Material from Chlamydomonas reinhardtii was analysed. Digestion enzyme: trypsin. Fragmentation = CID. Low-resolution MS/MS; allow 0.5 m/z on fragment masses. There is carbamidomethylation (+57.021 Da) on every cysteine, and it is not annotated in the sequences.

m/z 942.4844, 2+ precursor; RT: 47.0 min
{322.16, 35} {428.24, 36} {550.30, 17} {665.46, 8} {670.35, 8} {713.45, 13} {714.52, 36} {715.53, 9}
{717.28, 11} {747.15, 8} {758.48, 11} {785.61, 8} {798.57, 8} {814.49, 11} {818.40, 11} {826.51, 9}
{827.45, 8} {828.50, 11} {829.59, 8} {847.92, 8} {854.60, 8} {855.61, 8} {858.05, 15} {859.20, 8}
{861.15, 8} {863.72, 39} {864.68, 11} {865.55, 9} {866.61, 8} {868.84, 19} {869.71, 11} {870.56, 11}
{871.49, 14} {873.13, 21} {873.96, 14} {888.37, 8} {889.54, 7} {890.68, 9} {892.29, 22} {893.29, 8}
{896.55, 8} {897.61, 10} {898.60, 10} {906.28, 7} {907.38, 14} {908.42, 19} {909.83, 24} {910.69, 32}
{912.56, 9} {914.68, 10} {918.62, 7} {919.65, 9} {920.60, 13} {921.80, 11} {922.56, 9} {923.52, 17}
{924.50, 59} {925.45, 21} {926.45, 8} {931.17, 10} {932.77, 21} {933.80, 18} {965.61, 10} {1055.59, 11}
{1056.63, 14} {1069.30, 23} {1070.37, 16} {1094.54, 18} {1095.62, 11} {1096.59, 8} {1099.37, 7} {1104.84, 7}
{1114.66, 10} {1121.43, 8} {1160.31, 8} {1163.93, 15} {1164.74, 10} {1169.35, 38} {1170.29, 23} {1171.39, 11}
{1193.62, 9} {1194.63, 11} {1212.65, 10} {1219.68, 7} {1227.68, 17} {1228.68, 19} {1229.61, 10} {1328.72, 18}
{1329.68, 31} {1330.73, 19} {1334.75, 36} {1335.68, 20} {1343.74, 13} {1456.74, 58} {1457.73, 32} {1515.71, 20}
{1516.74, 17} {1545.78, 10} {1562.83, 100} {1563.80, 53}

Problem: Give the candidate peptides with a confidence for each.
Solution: RVGDLPVQAPGEDLDFR (99%)

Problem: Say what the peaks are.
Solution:
| m/z | ion |
|---|---|
| 322.16 | y2 |
| 428.24 | b4 |
| 550.30 | y4 |
| 665.46 | y5 |
| 855.61 | b16²⁺ or y16-H2O²⁺ |
| 918.62 | b9-H2O |
| 1219.68 | b12 |
| 1334.75 | b13 |
| 1335.68 | b13+i |
| 1343.74 | y12 |
| 1456.74 | y13 |
| 1457.73 | y13+i |
| 1545.78 | b15-NH3 |
| 1562.83 | b15 |
| 1563.80 | b15+i |